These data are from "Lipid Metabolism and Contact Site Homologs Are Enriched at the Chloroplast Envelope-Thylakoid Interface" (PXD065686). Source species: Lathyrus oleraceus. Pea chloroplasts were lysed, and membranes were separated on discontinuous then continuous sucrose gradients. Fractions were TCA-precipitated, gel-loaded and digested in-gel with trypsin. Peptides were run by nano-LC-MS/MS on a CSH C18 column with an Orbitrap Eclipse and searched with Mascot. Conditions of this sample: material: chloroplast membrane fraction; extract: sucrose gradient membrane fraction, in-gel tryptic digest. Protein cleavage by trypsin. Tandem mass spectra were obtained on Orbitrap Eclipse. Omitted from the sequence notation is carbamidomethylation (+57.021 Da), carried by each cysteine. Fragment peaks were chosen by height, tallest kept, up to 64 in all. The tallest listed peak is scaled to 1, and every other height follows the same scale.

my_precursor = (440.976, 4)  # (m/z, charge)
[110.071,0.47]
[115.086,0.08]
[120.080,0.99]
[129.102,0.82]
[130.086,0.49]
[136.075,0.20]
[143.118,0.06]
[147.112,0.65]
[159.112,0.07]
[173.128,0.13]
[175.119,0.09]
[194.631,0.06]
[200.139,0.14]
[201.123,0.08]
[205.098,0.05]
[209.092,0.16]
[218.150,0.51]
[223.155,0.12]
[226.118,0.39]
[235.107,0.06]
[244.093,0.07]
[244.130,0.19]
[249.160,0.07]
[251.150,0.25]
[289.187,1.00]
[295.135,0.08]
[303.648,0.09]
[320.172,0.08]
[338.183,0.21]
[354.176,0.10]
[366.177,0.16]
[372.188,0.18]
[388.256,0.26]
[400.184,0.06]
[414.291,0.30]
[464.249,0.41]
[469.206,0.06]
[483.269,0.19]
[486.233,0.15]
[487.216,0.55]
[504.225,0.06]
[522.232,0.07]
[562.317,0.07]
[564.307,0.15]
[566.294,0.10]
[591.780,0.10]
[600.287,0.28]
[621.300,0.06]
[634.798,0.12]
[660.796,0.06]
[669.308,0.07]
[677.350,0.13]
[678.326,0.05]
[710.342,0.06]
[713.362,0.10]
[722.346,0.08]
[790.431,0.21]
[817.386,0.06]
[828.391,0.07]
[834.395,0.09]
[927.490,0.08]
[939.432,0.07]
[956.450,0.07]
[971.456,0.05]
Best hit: DKQDFSIHLDSSVAAK
Certainty: very strong, 99%
Alternatives: n/a
PTMs: none
Calculated mass: 1759.8741 Da
Intensity explained: 79%
Bond coverage: 12 of 15
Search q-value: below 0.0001
Neutral mass: 1759.875 Da
Peak identities: imm(H) = 110.071, imm(F) = 120.080, y1-H2O = 129.102, y1-NH3 = 130.086, y1 = 147.112, y4 2+ = 194.631, y2-H2O = 200.139, y2-NH3 = 201.123, y2 = 218.150, IH-CO internal = 223.155, b2-H2O = 226.118, b4-H2O 2+ = 235.107, QD internal = 244.093, b2 = 244.130, IH internal = 251.150, y3 = 289.187, SIH-H2O internal = 320.172, SIH internal = 338.183, b3-H2O = 354.176, HLD internal = 366.177, b3 = 372.188, y4 = 388.256, y9 2+ = 464.249, b4-H2O = 469.206, b8 2+ = 486.233, b4 = 487.216, y6 = 562.317, y11 2+ = 564.307, b10-NH3 2+ = 591.780, b10 2+ = 600.287, b11-H2O 2+ = 634.798, y7 = 677.350, y8 = 790.431, b7 = 834.395, y9 = 927.490, b8 = 971.456